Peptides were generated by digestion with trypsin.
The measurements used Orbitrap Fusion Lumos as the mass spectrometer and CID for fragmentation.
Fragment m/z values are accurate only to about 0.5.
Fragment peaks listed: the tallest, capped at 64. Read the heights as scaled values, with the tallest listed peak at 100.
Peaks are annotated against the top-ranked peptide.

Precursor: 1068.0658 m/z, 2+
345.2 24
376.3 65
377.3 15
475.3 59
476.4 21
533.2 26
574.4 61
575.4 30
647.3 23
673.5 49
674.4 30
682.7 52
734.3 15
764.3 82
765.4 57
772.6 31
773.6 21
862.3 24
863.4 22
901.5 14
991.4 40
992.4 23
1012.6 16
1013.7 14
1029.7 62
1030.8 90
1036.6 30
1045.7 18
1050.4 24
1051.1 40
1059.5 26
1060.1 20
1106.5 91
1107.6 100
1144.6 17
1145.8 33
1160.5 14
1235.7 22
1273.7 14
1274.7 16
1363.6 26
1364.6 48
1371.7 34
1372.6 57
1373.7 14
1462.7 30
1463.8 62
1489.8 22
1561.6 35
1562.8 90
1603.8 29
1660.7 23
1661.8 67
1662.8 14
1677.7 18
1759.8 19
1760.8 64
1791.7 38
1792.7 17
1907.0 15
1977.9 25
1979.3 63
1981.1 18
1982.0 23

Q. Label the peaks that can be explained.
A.
m/z 376.3: y1 or a2
m/z 475.3: y2
m/z 476.4: y2 M+1
m/z 533.2: b3
m/z 574.4: y3
m/z 575.4: y3 M+1
m/z 647.3: b4
m/z 673.5: y4
m/z 734.3: b5
m/z 772.6: y5
m/z 862.3: b6
m/z 901.5: y6
m/z 991.4: b7
m/z 992.4: b7 M+1
m/z 1012.6: y7-NH3
m/z 1029.7: y7
m/z 1106.5: b8
m/z 1144.6: y8
m/z 1273.7: y9
m/z 1363.6: b10
m/z 1462.7: b11
m/z 1561.6: b12
m/z 1660.7: b13
m/z 1759.8: b14

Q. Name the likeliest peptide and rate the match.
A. [TMT6plex]-SSENSQEDQEVVVVK[TMT6plex], 0.99

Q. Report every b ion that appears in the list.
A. b3, b4, b5, b6, b7, b8, b10, b11, b12, b13 and b14.

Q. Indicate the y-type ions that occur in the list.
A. y2, y3, y4, y5, y6, y7, y8 and y9.